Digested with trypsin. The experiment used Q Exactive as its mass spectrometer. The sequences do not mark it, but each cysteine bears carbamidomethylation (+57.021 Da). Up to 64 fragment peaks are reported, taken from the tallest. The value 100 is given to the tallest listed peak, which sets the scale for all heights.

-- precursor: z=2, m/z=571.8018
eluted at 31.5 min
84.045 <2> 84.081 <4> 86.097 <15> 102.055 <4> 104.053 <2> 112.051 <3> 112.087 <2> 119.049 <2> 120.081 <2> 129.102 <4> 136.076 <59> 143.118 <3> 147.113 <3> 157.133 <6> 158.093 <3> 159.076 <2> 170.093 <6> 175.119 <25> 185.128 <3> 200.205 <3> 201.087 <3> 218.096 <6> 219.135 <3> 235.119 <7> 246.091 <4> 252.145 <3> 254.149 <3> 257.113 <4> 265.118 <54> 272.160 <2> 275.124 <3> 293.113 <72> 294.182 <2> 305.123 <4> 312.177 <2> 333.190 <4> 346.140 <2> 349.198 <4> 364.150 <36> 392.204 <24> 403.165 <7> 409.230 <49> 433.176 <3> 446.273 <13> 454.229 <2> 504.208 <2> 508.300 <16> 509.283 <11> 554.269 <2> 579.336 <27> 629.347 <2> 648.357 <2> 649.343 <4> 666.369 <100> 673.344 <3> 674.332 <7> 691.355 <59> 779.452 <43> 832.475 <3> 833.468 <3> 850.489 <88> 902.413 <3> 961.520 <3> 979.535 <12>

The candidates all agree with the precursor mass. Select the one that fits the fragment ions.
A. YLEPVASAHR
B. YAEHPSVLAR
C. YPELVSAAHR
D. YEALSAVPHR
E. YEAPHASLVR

YEALSAVPHR, choice D. Matched b and y ion counts: 4 for A, 4 for B, 3 for C, 11 for D and 6 for E.

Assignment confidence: confident
Fragment ions: 84.05: immonium E-H2O; 86.10: immonium L/I; 102.06: immonium E; 112.09: immonium R-NH3; 136.08: immonium Y; 157.13: internal-AL-CO; 158.09: y1-NH3; 159.08: internal-SA; 175.12: y1; 185.13: internal-AL; 201.09: internal-EA; 235.12: internal-PH; 254.15: internal-ALS-H2O; 265.12: a2; 272.16: internal-ALS; 293.11: b2; 312.18: y2; 346.14: b3-H2O; 364.15: b3; 392.20: y3-NH3; 409.23: y3; 508.30: y4; 579.34: y5; 648.36: y6-H2O; 649.34: y6-NH3; 666.37: y6; 779.45: y7; 832.48: y8-H2O; 833.47: y8-NH3; 850.49: y8; 961.52: y9-H2O; 979.54: y9